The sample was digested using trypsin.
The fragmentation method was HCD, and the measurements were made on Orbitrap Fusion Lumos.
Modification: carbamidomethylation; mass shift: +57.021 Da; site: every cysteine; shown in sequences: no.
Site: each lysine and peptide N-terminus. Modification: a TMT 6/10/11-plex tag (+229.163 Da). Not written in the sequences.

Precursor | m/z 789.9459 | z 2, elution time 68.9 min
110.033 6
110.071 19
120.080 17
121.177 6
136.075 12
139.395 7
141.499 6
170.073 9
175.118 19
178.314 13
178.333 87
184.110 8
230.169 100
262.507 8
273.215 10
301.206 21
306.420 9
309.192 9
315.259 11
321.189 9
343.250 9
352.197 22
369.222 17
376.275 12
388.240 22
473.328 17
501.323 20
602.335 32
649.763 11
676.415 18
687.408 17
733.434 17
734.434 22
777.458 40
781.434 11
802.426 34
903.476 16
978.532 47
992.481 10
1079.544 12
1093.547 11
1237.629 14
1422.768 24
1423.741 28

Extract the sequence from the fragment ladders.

Taking the precursor at m/z 789.9459 with its charge of 2+, we get a neutral mass of 1577.877 Da.

y fragments, read from the C-terminus, starting with one water and one proton (19.018):
y1 175.118: +156.100 = R
y3 369.222: +194.104 = a mass that would fit P + P
y(n) 676.415: +307.193 = a gap (residues unknown)
y(n) 777.458: +101.043 = T
Interval from the last y ion to the full peptide (MH+): 801.43 = a gap (residues unknown)

Series: b; read from: N-terminus; start: a proton (1.007):
b1 301.206: +300.199 = A with the terminal +229.16
b2 388.240: +87.034 = S
b3 501.323: +113.083 = L/I
b4 687.408: +186.085 = W
b5 802.426: +115.018 = D
b6 903.476: +101.050 = T

Result: ASLWDT[gap 307.193][gap 194.104]R, incomplete where a mass is shown. I and L are not distinguished.

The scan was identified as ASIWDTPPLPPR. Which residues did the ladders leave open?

307.193: PPL, 307.190 by calculation
194.104: PP, 194.106 by calculation
Calculated mass 1577.877 Da; observed 1577.877 Da.

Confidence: 0.99
Explained peaks: y1 at 175.118, y3 at 369.222, y6 at 676.415, y7 at 777.458, b1 at 301.206, b2 at 388.240, b3 at 501.323, b4 at 687.408, b5 at 802.426, b6 at 903.476, y3-NH3 at 352.197, a1 at 273.215, a3 at 473.328, precursor-NH3++ at 781.434, cleaved tag at 230.169